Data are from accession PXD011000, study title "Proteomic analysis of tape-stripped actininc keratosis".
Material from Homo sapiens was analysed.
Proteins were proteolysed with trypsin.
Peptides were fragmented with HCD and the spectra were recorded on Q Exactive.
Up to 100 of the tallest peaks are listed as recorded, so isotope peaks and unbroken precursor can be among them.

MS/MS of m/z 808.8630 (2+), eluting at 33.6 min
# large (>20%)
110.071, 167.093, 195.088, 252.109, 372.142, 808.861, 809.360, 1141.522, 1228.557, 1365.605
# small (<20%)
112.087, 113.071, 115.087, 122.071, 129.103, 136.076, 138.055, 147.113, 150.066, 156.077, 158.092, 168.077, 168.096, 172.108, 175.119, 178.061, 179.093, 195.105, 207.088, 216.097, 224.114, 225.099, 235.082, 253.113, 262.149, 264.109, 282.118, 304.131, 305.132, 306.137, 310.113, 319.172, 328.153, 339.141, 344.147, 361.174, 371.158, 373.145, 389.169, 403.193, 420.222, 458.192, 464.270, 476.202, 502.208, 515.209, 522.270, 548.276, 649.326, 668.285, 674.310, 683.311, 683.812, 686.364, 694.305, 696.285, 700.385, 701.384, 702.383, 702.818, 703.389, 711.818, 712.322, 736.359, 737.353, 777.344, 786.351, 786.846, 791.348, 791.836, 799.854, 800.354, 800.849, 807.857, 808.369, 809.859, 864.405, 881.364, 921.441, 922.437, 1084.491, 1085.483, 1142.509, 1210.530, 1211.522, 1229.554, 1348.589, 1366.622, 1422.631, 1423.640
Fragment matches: 175.12 [y1]; 262.15 [y2]; 319.17 [y3]; 420.22 [y4]; 548.28 [y5]; 649.33 [y6]; 736.36 [y7]; 864.41 [y8]; 921.44 [y9]; 1084.49 [y10]; 1141.52 [y11]; 1228.56 [y12]; 1365.61 [y13]; 683.31 [y13^2+]; 1422.63 [y14]; 711.82 [y14^2+]; 195.09 [b1]; 252.11 [b2]; 389.17 [b3]; 476.20 [b4]; 696.29 [b6]; 881.36 [b8]; 158.09 [y1-17]; 403.19 [y4-17]; 1210.53 [y12-18]; 1211.52 [y12-17]; 1348.59 [y13-17]; 674.31 [y13-18^2+]; 702.82 [y14-18^2+]; 371.16 [b3-18]; 458.19 [b4-18]; 515.21 [b5-18]; 167.09 [a1]; 224.11 [a2]; 361.17 [a3]; 668.29 [a6]; 799.85 [parent-18^2+]; 800.35 [parent-17^2+]; 808.86 [parent^2+]; 207.09 [int HS-18]; 216.10 [int QS]; 225.10 [int HS]; 264.11 [int GHS-18]; 282.12 [int GHS]; 339.14 [int GHSG]; 110.07 [H immonium]; 112.09 [R-17 immonium]; 136.08 [Y immonium]; 168.10 [a1 iso1]; 253.11 [b2 iso1]; 683.81 [y13^2+ iso1]; 712.32 [y14^2+ iso1]; 800.85 [parent-17^2+ iso1]; 809.36 [parent^2+ iso1]; 809.86 [parent^2+ iso2]; 922.44 [y9 iso1]; 1229.55 [y12 iso1]; 1423.64 [y14 iso1]
Sequences that fit:
* [Carbamidomethyl]-HGHSGYGQSTQTGSR (0.75)
* H[Carbamidomethyl]GHSGYGQSTQTGSR (0.15)
Positional isomers that this scan does not fully resolve.
Source protein: Filaggrin-2 (FLG2, Q5D862)
Organism: Homo sapiens
Measured neutral mass: 1615.711 Da